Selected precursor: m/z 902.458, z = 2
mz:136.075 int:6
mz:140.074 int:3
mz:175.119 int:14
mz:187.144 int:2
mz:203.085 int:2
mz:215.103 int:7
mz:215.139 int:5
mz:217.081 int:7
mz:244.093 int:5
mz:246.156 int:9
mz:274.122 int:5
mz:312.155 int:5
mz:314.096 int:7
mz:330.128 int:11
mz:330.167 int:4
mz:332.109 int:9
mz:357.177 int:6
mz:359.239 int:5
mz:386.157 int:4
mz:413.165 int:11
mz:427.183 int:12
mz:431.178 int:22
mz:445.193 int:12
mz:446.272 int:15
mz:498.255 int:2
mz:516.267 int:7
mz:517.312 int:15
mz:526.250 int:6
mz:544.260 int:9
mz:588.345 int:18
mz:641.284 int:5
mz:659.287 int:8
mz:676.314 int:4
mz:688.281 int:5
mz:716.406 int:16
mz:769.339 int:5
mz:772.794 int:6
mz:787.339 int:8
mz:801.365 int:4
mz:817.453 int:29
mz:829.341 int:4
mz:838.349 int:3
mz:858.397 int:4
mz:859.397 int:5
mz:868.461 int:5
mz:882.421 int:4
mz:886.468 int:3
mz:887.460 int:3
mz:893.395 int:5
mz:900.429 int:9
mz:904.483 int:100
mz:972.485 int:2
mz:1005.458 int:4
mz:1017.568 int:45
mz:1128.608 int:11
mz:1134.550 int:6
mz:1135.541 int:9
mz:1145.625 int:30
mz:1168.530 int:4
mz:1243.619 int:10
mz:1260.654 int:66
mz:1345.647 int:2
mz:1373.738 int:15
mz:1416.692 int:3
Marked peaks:
175.119 y1
187.144 internal-TL-28
215.103 b2
215.139 internal-TL
217.081 internal-DT
244.093 internal-DQ
246.156 y2
312.155 internal-DTL-18
314.096 internal-DDT-18
330.128 b3
330.167 internal-DTL
332.109 internal-DDT
357.177 internal-LDQ
359.239 y3
413.165 b4-18
431.178 b4
445.193 internal-DDTL
446.272 y4
516.267 a5
517.312 y5
526.250 b5-18
544.260 b5
588.345 y6
641.284 b6-18
659.287 b6
716.406 y7
769.339 b7-18
787.339 b7
817.453 y8
882.421 b8-18
886.468 y9-18
887.460 y9-17
900.429 b8
904.483 y9
1017.568 y10
1128.608 y11-17
1145.625 y11
1243.619 y12-17
1260.654 y12
1373.738 y13
Best hit: VDDTLDQLSTQAASLAR 99%
Formula: C74H126N22O30
Calculated monoisotopic mass: 1802.9010 Da
Matched intensity: 84%
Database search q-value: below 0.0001
Source protein: Chromosome partition protein Smc (smc, A1B5M8)
Residues: 214-230
Residues the ladder does not order: V1-D2

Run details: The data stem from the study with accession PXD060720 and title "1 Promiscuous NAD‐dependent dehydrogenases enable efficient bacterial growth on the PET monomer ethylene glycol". Organism of origin: Paracoccus denitrificans SD1. Sample details: material: cells. Protease: trypsin. Instrument: Orbitrap Exploris 480; fragmentation: HCD.